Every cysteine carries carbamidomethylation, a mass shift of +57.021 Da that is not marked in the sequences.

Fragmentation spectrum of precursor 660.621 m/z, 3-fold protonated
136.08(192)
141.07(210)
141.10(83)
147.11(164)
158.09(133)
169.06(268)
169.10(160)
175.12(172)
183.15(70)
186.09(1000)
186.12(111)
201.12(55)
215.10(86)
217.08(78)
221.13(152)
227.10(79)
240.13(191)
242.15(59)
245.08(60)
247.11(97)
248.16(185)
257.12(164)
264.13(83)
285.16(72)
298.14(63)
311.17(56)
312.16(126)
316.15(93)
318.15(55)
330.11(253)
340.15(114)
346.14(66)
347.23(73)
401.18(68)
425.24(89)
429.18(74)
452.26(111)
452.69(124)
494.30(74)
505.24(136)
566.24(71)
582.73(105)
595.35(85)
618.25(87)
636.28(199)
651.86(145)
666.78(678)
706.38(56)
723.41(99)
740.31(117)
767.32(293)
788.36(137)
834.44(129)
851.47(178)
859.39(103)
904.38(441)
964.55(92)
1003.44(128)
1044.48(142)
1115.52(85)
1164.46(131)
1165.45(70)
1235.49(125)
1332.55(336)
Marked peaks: -
Call: none found
Precursor neutral mass: 1978.841 Da

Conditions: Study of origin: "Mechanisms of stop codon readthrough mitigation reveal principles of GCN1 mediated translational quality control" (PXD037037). The study covers Caenorhabditis elegans and Homo sapiens. Proteins were cut into peptides with trypsin. Recorded with HCD fragmentation (instrument: Q Exactive HF).